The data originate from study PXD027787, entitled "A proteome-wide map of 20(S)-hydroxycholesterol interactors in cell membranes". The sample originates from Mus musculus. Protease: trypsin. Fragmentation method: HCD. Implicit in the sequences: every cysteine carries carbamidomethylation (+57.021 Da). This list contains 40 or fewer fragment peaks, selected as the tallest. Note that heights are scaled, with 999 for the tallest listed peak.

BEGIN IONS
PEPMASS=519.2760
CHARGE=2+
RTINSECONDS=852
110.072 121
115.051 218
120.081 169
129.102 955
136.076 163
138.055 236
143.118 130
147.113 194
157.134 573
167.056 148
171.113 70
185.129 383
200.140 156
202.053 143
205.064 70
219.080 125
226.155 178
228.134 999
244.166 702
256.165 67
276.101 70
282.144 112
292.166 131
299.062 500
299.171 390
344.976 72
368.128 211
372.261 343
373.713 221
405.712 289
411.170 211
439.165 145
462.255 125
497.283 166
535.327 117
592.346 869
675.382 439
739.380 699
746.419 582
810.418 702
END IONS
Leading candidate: [+43.0058]-ALAM[+15.9949]GYKPK 0.90
Modifications: carbamylation on the N-terminus and oxidation on M4 | Molecular formula: C46H76N12O13S | Calculated mass: 1036.5376 Da | Matched intensity: 82% | Bonds covered: 8 of 8 | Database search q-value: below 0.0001 | Protein: Trifunctional enzyme subunit beta, mitochondrial (Hadhb, Q99JY0) | Position in protein: 327-335 | Neutral mass: 1036.537 Da | Residues whose order the peaks leave open: none
Fragment ions: b(1) (115.051), y(1)-18 (129.102), immonium Y (136.076), y(1) (147.113), int. LA-28 (157.134), int. LA (185.129), a(2) (200.140), int. M[+15.9949]G (205.064), int. AM[+15.9949] (219.080), y(2)-18 (226.155), b(2) (228.134), y(2) (244.166), int. AM[+15.9949]G (276.101), int. YK (292.166), b(3) (299.171), int. M[+15.9949]GY (368.128), y(3) (372.261), y(7)-64(2+) (373.713), y(7)(2+) (405.712), int. AM[+15.9949]GY (439.165), y(8)(2+) (462.255), y(4) (535.327), y(5) (592.346), y(6)-64 (675.382), y(6) (739.380), y(7)-64 (746.419), y(7) (810.418)